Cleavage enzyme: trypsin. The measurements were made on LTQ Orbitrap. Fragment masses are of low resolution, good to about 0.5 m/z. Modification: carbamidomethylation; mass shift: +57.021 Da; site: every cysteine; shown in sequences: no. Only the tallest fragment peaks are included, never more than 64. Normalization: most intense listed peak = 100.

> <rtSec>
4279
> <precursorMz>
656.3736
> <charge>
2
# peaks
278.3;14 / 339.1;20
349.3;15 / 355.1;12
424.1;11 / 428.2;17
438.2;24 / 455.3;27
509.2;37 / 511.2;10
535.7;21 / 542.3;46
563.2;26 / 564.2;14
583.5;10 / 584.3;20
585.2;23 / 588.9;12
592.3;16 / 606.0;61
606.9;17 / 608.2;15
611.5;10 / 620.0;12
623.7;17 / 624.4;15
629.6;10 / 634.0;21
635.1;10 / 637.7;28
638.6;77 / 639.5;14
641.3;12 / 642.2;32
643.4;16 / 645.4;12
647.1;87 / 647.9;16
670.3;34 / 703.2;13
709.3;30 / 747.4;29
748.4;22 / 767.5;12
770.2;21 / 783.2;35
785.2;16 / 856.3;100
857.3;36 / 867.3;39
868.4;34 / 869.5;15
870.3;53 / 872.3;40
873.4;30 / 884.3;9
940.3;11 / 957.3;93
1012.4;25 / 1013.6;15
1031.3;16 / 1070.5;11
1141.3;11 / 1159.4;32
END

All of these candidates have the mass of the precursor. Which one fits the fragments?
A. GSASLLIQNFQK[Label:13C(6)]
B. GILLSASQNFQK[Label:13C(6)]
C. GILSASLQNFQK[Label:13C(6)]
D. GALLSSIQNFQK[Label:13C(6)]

Answer D: GALLSSIQNFQK[Label:13C(6)]. Matches among the b and y ions: 10 for A, 9 for B, 11 for C and 15 for D.

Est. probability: 0.99
Fragment matches: b4 355.1; b5-18 424.1; y3 428.2; b6-18 511.2; y9^2+ 535.7; y4 542.3; y10^2+ 592.3; b7 642.2; parent-18^2+ 647.1; y5 670.3; b8 770.2; y6 783.2; b9-17 867.3; y7 870.3; b9 884.3; y8-17 940.3; y8 957.3; b10 1031.3; y9 1070.5; b11 1159.4